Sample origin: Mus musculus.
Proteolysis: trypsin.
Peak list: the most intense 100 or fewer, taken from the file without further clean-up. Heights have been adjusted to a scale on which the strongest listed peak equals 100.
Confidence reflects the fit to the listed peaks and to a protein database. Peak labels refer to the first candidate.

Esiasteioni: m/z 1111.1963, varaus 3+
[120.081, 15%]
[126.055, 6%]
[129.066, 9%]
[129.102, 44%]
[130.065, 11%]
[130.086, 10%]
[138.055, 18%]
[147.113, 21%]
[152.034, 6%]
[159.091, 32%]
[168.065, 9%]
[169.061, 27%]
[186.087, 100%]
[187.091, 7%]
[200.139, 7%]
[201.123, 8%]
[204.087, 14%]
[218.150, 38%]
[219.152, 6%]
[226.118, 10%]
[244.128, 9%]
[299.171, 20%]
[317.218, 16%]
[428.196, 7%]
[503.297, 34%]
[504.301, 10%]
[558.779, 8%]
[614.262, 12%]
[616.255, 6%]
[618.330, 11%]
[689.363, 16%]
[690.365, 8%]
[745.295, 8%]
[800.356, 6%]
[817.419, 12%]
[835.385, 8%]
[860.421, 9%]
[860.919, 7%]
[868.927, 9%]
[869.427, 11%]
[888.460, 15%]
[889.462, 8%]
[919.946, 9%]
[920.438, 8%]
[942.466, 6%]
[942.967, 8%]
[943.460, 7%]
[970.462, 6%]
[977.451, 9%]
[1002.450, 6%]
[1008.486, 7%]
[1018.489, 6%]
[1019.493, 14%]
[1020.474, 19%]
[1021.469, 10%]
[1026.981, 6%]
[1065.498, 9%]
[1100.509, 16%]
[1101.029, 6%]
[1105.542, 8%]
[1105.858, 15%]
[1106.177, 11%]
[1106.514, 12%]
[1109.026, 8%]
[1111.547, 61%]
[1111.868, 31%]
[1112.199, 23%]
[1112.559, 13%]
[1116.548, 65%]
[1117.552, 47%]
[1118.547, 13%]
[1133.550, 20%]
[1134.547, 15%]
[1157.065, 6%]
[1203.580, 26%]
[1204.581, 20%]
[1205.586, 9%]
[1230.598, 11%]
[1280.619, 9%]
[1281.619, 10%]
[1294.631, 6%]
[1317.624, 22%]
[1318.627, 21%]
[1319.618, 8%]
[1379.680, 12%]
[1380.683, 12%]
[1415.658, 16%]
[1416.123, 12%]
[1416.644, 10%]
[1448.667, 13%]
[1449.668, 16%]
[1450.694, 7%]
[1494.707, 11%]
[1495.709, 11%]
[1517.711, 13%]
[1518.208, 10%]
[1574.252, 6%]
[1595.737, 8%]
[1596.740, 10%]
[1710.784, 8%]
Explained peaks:
120.081 → immonium F
129.102 → y(1)-H2O
130.086 → y(1)-NH3
147.113 → y(1)
159.091 → immonium W
169.061 → b(2)-NH3
186.087 → b(2)
187.091 → b(2) 13C
200.139 → y(2)-H2O
201.123 → y(2)-NH3
218.150 → y(2)
219.152 → y(2) 13C
244.128 → internal-DK
299.171 → b(3)
317.218 → y(3)
428.196 → b(8)-H2O^2
503.297 → y(4)
504.301 → y(4) 13C
558.779 → y(10)^2
614.262 → internal-PMAQAD
616.255 → b(6)
618.330 → y(5)
689.363 → y(6)
690.365 → y(6) 13C
745.295 → b(7)
817.419 → y(7)
860.421 → b(15)-NH3^2
860.919 → b(15)-NH3^2 13C
868.927 → b(15)^2
869.427 → b(15)^2 13C
888.460 → y(8)
889.462 → y(8) 13C
942.466 → b(16)^2
942.967 → b(16)^2 13C
943.460 → b(16)^2 13C2
1002.450 → b(9)-H2O
1019.493 → y(9)
1020.474 → b(9)
1021.469 → b(9) 13C
1116.548 → y(10)
1117.552 → y(10) 13C
1118.547 → y(10) 13C2
1133.550 → b(10)
1134.547 → b(10) 13C
1203.580 → y(11)
1204.581 → y(11) 13C
1205.586 → y(11) 13C2
1280.619 → b(11)
1281.619 → b(11) 13C
1317.624 → y(12)
1318.627 → y(12) 13C
1379.680 → b(12)
1380.683 → b(12) 13C
1448.667 → y(13)
1449.668 → y(13) 13C
1494.707 → b(13)
1495.709 → b(13) 13C
1595.737 → y(14)
1596.740 → y(14) 13C
Interpretation: GQLSDDEKFLFVDKNFMNSPMAQADWVAK (99%)
Modifications: none
Formula: C149H223N37O46S2
Error: -0.6 ppm
Matched intensity: 68%
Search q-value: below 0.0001
Source protein: Myosin-11 (Myh11, O08638)
Position in protein: 5-33
Taxon: Mus musculus